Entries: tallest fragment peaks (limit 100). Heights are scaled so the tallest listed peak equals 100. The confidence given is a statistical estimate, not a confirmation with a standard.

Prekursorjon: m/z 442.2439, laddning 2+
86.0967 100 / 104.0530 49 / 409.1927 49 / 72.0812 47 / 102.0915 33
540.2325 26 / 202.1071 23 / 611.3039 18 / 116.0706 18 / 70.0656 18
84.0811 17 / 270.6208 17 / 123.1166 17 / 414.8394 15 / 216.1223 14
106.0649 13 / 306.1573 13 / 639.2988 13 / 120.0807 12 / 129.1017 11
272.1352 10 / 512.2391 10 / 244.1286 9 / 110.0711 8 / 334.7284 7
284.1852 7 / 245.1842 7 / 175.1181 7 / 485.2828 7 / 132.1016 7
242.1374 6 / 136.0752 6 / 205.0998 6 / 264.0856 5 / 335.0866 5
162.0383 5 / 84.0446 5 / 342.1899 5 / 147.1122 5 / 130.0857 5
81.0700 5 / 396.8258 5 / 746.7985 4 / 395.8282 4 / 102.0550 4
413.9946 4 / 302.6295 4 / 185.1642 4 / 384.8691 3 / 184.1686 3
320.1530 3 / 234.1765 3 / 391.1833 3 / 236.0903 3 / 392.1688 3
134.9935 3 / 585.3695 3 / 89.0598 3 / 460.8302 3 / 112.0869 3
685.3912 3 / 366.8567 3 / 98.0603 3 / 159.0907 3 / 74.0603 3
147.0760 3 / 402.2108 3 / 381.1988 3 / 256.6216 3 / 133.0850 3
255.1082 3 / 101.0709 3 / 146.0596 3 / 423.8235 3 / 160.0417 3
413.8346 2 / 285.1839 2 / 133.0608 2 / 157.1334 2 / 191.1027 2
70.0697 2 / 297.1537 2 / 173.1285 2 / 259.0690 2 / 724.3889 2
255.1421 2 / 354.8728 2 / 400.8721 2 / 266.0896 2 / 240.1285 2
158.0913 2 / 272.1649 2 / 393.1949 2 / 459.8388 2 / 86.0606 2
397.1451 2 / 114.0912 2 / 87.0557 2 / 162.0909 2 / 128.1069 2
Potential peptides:
1) RDHMVLL, probability 90%
Mods: none
Monoisotopic mass: 882.4746 Da
Mass error: -1.5 ppm
Bond coverage: 5 of 6
Specificity: one end was not made by the enzyme
Fragment assignments:
- immonium V, 72.0812
- immonium L/I, 86.0967
- immonium M, 104.0530
- immonium H, 110.0711
- immonium R-NH3, 112.0869
- y(1)-H2O, 114.0912
- y(1), 132.1016
- y(2), 245.1842
- b(2)-NH3, 255.1082
- b(4)++, 270.6208
- b(2), 272.1352
- b(5)++, 320.1530
- a(3), 381.1988
- b(3)-H2O, 391.1833
- b(3)-NH3, 392.1688
- b(3), 409.1927
- a(4), 512.2391
- b(4), 540.2325
- a(5), 611.3039
- b(5), 639.2988

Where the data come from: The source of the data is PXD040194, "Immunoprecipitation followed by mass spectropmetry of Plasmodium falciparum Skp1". Organism(s): Plasmodium falciparum 3D7. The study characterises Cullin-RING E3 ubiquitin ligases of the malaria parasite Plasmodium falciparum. The sample was digested using trypsin. Fragmentation: HCD; instrument: Q Exactive HF.